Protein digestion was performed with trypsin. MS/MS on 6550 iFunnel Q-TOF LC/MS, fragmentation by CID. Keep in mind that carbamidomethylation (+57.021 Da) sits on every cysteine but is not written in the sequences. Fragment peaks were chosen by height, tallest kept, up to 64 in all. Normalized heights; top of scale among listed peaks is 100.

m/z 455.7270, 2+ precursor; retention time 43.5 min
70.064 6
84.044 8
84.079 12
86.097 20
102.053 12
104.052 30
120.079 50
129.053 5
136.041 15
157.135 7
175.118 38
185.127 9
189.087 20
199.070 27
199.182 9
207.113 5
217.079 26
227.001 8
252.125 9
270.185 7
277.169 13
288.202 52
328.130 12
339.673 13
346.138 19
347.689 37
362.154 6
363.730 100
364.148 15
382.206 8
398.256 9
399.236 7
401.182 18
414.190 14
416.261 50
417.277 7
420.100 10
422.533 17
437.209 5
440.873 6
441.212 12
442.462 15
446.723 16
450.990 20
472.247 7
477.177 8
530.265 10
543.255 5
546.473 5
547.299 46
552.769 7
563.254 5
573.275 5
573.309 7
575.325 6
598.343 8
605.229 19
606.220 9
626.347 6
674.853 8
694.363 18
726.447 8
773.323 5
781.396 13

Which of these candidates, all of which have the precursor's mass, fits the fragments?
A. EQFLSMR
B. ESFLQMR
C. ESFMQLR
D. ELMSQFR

The answer is C. Matches among the b and y ions: 2 for A, 7 for B, 9 for C and 2 for D.

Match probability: 0.99
Ions assigned: imm E-H2O (84.044) | imm L/I (86.097) | a1 (102.053) | imm M (104.052) | imm F (120.079) | y1 (175.118) | a2 (189.087) | b2-H2O (199.070) | b2 (217.079) | y2 (288.202) | b3-H2O (346.138) | y5++ (347.689) | b3 (364.148) | y3-NH3 (399.236) | y3 (416.261) | precursor-H2O++ (446.723) | b4-H2O (477.177) | y4-NH3 (530.265) | y4 (547.299) | b5-H2O (605.229) | b5-NH3 (606.220) | y5 (694.363) | y6 (781.396)